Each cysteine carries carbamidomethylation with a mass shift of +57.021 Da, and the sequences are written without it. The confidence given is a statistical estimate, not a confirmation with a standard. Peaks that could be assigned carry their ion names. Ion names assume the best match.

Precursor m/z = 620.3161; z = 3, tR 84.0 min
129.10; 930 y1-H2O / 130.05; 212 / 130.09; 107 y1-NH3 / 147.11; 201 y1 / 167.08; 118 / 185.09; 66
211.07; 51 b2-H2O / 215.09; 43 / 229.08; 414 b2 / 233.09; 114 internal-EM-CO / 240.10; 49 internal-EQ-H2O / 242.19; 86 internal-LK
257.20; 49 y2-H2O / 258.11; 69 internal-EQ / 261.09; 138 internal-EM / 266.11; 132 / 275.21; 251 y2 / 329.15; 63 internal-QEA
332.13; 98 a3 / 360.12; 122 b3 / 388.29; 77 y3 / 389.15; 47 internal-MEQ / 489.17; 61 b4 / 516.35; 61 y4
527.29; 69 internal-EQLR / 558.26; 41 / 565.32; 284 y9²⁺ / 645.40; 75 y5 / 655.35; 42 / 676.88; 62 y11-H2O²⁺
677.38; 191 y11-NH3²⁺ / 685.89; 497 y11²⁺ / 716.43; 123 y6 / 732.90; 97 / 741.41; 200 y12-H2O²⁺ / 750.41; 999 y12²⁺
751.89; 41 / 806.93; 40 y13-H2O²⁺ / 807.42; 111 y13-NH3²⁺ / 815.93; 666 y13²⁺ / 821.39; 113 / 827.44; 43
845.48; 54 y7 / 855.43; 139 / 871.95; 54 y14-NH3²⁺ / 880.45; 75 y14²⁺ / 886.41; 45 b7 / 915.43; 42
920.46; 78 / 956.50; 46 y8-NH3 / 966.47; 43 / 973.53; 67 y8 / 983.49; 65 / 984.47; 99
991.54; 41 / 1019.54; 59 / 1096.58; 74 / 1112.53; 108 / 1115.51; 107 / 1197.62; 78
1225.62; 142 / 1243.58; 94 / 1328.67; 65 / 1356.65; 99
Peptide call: [+42.0106]-GEMEQLRQEAEQLKK, near certain
Modifications: acetylation on the N-terminus | Precursor error: +0.5 ppm | Share of listed intensity explained: 74% | Cleavages seen: 13 of 14 | Source protein: G protein subunit beta 3 (GNB3, A0AAA9ST18) | Residues: 29-43 | Order not shown by the fragments: Q5-L6

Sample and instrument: The sample material stems from Bos taurus. The sample: material: rod outer segment membranes. Enzyme: trypsin. Setup: Orbitrap Exploris 480, HCD.